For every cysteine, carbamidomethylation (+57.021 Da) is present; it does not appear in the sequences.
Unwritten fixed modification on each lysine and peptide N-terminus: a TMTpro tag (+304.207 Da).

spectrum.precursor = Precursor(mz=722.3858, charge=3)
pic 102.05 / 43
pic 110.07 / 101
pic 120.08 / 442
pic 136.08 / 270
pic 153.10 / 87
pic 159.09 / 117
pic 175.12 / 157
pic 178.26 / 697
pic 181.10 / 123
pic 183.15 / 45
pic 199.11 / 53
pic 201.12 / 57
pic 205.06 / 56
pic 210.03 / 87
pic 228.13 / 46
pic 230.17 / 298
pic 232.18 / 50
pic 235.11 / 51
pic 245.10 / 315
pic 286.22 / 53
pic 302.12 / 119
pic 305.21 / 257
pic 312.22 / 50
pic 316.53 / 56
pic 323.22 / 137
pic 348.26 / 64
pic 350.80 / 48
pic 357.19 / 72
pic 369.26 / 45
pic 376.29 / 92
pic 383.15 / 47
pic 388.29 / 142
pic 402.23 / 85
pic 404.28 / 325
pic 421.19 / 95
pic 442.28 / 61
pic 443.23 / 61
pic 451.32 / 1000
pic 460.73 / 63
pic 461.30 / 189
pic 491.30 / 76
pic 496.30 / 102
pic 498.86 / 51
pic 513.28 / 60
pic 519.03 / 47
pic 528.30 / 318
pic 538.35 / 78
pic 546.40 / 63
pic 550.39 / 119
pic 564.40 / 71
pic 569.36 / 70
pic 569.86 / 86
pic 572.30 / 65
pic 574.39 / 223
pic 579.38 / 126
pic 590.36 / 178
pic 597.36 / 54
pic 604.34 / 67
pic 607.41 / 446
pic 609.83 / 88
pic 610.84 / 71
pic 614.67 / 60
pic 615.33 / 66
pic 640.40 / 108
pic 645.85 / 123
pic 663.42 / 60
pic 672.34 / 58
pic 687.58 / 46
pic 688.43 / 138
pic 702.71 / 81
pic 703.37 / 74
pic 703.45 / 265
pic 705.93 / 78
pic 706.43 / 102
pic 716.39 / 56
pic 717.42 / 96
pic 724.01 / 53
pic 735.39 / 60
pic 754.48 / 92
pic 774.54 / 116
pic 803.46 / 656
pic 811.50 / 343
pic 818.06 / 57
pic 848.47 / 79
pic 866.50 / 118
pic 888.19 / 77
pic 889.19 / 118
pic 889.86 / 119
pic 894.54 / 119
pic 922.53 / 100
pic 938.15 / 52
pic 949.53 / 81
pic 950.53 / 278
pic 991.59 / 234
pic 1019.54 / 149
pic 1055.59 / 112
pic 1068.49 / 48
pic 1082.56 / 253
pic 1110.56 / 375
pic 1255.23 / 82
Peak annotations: 451.32 -> y1 | 550.39 -> y2 | 607.41 -> y3 | 754.48 -> y4 | 811.50 -> y5 | 1055.59 -> y7 | 528.30 -> y7^2 | 404.28 -> b1 | 461.30 -> b2 | 574.39 -> b3 | 688.43 -> b4 | 803.46 -> b5 | 950.53 -> b6 | 1110.56 -> b7 | 894.54 -> y6-64 | 991.59 -> y7-64 | 496.30 -> y7-64^2 | 376.29 -> a1 | 546.40 -> a3 | 922.53 -> a6 | 1082.56 -> a7 | 716.39 -> p-18^3 | 302.12 -> int. PM[Oxidation]G | 120.08 -> immonium F | 305.21 -> intact tag
Suggested sequence: VGINDFCPM[Oxidation]GFGVK
How sure: 99%
Modifications: oxidation on M9 | Elemental formula: C85[13C]14H155N19[15N]4O26S2 | Matched intensity: 47% | Observed mass: 2164.136 Da | Order taken from the database: P8-M9

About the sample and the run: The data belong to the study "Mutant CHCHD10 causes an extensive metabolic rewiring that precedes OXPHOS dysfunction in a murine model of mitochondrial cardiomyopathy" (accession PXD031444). organism=Mus musculus. Experimental condition: material: heart. The digest was prepared with trypsin. Instrument: Orbitrap Fusion Lumos (fragmentation by HCD).